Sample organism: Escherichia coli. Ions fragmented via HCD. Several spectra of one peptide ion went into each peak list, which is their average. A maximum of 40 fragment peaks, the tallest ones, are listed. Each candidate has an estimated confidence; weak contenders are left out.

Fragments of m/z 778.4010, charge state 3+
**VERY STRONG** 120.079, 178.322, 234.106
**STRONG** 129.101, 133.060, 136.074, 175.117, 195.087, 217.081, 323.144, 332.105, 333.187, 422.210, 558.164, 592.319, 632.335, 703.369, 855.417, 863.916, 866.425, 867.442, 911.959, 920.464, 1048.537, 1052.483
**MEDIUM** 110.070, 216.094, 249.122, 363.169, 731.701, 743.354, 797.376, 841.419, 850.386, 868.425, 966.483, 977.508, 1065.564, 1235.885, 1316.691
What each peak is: H immonium at 110.070, F immonium at 120.079, y1 at 133.060, b2 at 195.087, y2-H2O at 216.094, y2-NH3 at 217.081, y2 at 234.106, internal FT at 249.122, b3 at 323.144, y3-H2O at 363.169, b4 at 422.210, b6 at 592.319, b17-NH3(2+) at 855.417, b17(2+) at 863.916, b18-NH3(2+) at 911.959, y8 at 920.464, b10 at 966.483, b11-NH3 at 1048.537, b11 at 1065.564
Matches: {"GHQVVASSSLVPHNDPTLLFTN": 0.90}
Mods: none; Calculated monoisotopic mass: 2332.1812 Da; Bonds covered: 10 of 21; From protein: Alanine--tRNA ligase (alaS, P00957); Protein positions: 20-41